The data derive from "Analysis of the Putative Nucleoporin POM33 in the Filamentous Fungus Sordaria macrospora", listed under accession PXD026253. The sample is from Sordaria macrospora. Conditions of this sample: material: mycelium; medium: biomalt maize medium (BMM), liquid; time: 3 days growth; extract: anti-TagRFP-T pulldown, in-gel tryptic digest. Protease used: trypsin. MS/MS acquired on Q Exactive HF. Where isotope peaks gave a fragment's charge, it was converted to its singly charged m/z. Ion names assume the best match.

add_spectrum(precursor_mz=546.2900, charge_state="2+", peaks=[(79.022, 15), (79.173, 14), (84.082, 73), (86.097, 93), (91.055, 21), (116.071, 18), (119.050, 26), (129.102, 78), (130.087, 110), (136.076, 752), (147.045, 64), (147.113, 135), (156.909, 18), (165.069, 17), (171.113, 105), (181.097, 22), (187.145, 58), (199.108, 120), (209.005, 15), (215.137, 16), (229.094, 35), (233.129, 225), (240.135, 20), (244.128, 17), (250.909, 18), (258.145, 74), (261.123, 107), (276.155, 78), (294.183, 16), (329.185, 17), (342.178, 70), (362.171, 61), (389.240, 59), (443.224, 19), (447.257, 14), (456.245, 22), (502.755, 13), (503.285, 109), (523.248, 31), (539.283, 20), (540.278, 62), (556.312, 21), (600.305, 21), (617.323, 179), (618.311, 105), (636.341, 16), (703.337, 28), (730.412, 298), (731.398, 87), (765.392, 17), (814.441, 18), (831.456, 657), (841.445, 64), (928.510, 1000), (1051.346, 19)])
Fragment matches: 147.113 = y1+ | 276.155 = y2+ | 389.240 = y3+ | 503.285 = y4+ | 617.323 = y5+ | 730.412 = y6+ | 831.456 = y7+ | 928.510 = y8+ | 261.123 = b2+ | 362.171 = b3+ | 703.337 = b6+ | 129.102 = y1-H2O+ | 130.087 = y1-NH3+ | 258.145 = y2-H2O+ | 456.245 = y8-NH3++ | 233.129 = a2+ | 171.113 = int. PT-CO | 181.097 = int. PT-H2O | 187.145 = int. TL-CO | 199.108 = int. PT | 215.137 = int. TL | 229.094 = int. NN | 342.178 = int. LNN | 443.224 = int. TLNN | 540.278 = int. PTLNN | 84.082 = imm. K-NH3 | 86.097 = imm. L/I | 136.076 = imm. Y
Assignment: YPTLNNLEK
Match probability: 0.99
Lower-ranked matches: none close
Mods: none; Mass error: -0.4 ppm; Share of listed intensity explained: 86%; Cleavages seen: 8 of 8; Protein's organism: Sordaria macrospora; Observed mass: 1090.565 Da